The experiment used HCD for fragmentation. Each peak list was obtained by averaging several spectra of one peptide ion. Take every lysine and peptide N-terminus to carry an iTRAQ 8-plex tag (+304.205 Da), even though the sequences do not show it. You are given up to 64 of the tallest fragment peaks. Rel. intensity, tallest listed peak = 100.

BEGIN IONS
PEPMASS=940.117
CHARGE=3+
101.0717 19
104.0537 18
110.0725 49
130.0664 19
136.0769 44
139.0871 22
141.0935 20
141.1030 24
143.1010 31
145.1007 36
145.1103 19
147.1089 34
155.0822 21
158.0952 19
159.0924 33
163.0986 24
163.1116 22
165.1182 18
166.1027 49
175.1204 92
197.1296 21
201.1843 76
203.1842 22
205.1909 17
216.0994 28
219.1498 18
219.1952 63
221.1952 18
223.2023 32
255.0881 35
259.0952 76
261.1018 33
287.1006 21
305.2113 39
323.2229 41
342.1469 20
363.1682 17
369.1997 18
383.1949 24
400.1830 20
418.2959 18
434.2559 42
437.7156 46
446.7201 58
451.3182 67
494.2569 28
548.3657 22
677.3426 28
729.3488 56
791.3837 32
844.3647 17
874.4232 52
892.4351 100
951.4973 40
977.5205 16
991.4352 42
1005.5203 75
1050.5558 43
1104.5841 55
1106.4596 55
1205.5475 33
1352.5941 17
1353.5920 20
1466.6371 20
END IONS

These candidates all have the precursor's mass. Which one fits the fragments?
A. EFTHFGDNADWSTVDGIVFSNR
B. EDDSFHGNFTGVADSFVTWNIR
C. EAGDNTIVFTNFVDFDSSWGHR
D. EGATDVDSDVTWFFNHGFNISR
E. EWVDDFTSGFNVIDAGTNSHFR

Pick C, EAGDNTIVFTNFVDFDSSWGHR. Ion matches (b and y): 2 for A, 4 for B, 15 for C, 2 for D and 2 for E.

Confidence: secure, 99%
Peak labels:
- y1, 175.1204
- y3, 369.1997
- y6, 729.3488
- y7, 844.3647
- y8, 991.4352
- y9, 1106.4596
- y10, 1205.5475
- y11, 1352.5941
- y12, 1466.6371
- b1, 434.2559
- b4, 677.3426
- b5, 791.3837
- b6, 892.4351
- b7, 1005.5203
- b8, 1104.5841
- y1-NH3, 158.0952
- b6-H2O, 874.4232
- a7, 977.5205
- internal GDN, 287.1006
- internal FTN, 363.1682
- imm(H), 110.0725
- imm(W), 159.0924
- tag ion, 305.2113
- y11 iso1, 1353.5920